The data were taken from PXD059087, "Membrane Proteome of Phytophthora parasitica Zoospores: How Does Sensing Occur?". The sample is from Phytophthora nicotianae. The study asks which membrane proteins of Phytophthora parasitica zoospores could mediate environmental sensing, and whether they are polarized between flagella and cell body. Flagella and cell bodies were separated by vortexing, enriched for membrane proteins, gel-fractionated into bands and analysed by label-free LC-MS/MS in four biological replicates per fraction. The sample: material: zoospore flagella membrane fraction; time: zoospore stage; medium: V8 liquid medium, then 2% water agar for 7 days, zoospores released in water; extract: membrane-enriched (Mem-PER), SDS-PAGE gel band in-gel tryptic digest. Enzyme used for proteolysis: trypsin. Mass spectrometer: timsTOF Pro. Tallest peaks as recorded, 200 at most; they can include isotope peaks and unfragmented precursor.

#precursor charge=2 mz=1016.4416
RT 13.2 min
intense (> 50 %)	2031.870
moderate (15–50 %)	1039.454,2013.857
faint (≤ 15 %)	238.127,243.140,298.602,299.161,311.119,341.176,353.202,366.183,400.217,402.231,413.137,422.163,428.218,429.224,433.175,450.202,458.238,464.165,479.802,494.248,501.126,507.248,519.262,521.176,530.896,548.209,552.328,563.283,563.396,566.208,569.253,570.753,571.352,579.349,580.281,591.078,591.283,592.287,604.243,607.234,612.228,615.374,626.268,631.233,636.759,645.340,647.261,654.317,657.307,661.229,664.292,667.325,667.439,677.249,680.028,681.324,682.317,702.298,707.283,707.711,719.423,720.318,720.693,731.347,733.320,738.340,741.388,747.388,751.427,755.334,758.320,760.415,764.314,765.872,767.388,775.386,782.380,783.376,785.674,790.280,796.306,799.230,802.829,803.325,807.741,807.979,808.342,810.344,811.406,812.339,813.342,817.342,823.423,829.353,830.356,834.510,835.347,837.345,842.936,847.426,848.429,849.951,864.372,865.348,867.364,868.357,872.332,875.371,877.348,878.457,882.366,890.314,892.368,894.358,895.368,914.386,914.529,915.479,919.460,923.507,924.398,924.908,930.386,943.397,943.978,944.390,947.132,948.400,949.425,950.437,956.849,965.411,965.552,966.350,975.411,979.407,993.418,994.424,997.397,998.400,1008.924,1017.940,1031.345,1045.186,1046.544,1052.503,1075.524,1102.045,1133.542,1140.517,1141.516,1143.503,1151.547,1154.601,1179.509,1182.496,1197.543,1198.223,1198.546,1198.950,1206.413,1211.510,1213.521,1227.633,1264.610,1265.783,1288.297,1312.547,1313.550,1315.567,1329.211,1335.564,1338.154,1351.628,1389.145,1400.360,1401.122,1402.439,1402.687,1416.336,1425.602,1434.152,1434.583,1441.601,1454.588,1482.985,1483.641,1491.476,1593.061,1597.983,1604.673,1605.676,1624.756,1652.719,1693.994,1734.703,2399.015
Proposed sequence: GQIEYEDGTPC[Carbamidomethyl]TTSQM[Oxidation]AK (99%)
PTMs: carbamidomethylation on C11 and oxidation on M16; Molecular formula: C82H130N22O34S2; Precursor error: +6.2 ppm; Cleavages seen: 10 of 17; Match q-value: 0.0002; Neutral mass: 2030.869 Da; Termini: one end was not made by the enzyme; Order taken from the database: G1-I3, P10-C11, S14-K18
Peaks accounted for: y5 = 580.281; y6 = 681.324; y7 = 782.380; y9 = 1039.454; y10 = 1140.517; y10++ = 570.753; y11 = 1197.543; y12 = 1312.547; y13 = 1441.601; y14 = 1604.673; y14++ = 802.829; y15++ = 867.364; b4 = 428.218; b5 = 591.283; b6 = 720.318; b7 = 835.347; b8 = 892.368; b9 = 993.418; y6-NH3 = 664.292; y8-H2O = 924.398; y11-H2O = 1179.509; y17-NH3++ = 979.407; b6-H2O = 702.298; b7-H2O = 817.342; b9-H2O = 975.411; b13-H2O = 1434.583; a5 = 563.283; a8 = 864.372; p = 2031.870; b4 isotope = 429.224; b5 isotope = 592.287; y14++ isotope = 803.325; b9 isotope = 994.424; y10 isotope = 1141.516; y11 isotope = 1198.546; y12 isotope = 1313.550; y14 isotope = 1605.676